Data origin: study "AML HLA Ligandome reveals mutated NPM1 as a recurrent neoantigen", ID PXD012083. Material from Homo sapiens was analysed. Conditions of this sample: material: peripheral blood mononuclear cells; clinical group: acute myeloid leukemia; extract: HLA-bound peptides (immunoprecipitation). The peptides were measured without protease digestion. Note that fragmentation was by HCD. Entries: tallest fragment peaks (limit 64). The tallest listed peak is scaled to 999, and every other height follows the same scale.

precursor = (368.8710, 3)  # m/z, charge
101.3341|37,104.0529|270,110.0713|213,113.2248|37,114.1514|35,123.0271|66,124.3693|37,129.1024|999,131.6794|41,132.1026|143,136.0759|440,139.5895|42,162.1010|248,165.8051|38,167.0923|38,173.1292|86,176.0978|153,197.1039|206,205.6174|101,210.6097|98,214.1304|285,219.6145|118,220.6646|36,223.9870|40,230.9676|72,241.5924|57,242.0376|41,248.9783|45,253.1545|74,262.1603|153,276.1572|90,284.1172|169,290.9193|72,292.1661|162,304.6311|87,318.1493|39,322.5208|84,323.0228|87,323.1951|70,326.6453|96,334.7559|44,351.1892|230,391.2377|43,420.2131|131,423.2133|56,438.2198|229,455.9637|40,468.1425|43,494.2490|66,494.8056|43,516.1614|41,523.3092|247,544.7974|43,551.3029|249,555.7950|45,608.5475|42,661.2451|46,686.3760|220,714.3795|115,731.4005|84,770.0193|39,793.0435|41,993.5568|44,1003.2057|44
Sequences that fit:
- GRHSLYKML	0.99
Modifications: none
Molecular formula: C49H81N15O12S
Monoisotopic mass: 1103.5910 Da
Explained intensity: 50%
Bonds covered: 6 of 8
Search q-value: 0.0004
Protein: Eukaryotic translation initiation factor 3 subunit L (EIF3L, Q9Y262)
Organism: Homo sapiens
Ions assigned:
101.3341|37 (unknown),104.0529|270 (imm(M)),110.0713|213 (imm(H)),113.2248|37 (unknown),114.1514|35 (unknown),123.0271|66 (unknown),124.3693|37 (unknown),129.1024|999 (unknown),131.6794|41 (unknown),132.1026|143 (y1),136.0759|440 (imm(Y)),139.5895|42 (unknown),162.1010|248 (unknown),165.8051|38 (unknown),167.0923|38 (b3-H2O²⁺),173.1292|86 (unknown),176.0978|153 (b3²⁺),197.1039|206 (b2-NH3),205.6174|101 (unknown),210.6097|98 (b4-H2O²⁺),214.1304|285 (b2),219.6145|118 (b4²⁺),220.6646|36 (unknown),223.9870|40 (unknown),230.9676|72 (unknown),241.5924|57 (unknown),242.0376|41 (unknown),248.9783|45 (unknown),253.1545|74 (unknown),262.1603|153 (unknown),276.1572|90 (b5²⁺),284.1172|169 (unknown),290.9193|72 (unknown),292.1661|162 (int(YK)),304.6311|87 (unknown),318.1493|39 (unknown),322.5208|84 (unknown),323.0228|87 (unknown),323.1951|70 (a3),326.6453|96 (unknown),334.7559|44 (unknown),351.1892|230 (b3),391.2377|43 (y3),420.2131|131 (b4-H2O),423.2133|56 (unknown),438.2198|229 (b4),455.9637|40 (unknown),468.1425|43 (unknown),494.2490|66 (unknown),494.8056|43 (unknown),516.1614|41 (unknown),523.3092|247 (a5),544.7974|43 (unknown),551.3029|249 (b5),555.7950|45 (unknown),608.5475|42 (unknown),661.2451|46 (unknown),686.3760|220 (a6),714.3795|115 (b6),731.4005|84 (unknown),770.0193|39 (unknown),793.0435|41 (unknown),993.5568|44 (unknown),1003.2057|44 (unknown)